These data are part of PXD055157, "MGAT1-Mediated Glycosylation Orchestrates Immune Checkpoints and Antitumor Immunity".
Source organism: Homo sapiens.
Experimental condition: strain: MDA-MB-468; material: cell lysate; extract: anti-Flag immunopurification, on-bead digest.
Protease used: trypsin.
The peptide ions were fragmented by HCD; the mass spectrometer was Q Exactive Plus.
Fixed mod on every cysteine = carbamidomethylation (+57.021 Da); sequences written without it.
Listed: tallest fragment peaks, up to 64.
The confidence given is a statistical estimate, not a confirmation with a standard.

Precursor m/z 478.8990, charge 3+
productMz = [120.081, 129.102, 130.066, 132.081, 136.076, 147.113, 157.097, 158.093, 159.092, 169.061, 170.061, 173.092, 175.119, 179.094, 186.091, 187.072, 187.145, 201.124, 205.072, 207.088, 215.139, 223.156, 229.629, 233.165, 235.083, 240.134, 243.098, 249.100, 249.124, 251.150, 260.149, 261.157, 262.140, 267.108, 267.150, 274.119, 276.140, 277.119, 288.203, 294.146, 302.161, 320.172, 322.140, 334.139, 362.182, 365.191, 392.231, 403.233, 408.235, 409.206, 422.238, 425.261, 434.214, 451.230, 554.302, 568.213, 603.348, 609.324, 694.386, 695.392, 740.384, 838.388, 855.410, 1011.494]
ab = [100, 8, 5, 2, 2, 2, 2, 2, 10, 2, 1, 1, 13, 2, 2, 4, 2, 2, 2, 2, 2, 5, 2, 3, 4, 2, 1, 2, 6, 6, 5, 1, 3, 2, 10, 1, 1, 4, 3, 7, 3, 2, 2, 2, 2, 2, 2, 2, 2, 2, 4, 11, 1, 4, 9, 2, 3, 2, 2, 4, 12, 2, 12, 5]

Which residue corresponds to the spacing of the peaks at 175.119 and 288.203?
The step is 113.084; leucine or isoleucine (L/I) has residue mass 113.084 and matches it.

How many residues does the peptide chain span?
It has 11 residues.

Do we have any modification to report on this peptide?
Nope.

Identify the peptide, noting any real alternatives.
FFEGVDWEHIR [99%]

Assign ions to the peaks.
mz,ion
120.081,imm. F
175.119,y1
740.384,y5
855.410,y6
425.261,y3
267.150,a2
159.092,imm. W
554.302,y4
129.102,internal GV-CO
251.150,internal HI
249.124,internal FE-CO
223.156,internal HI-CO
1011.494,y8
277.119,internal FE
187.072,internal EG
288.203,y2
158.093,y1-NH3
334.139,internal FEG
408.235,y3-NH3
157.097,internal GV
362.182,y5-NH3++
249.100,internal EH-H2O
169.061,internal EG-H2O
568.213,internal DWEH
838.388,y6-NH3
267.108,internal EH

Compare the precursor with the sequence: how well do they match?
The error is +1.7 ppm, given a calculated m/z of 478.8982.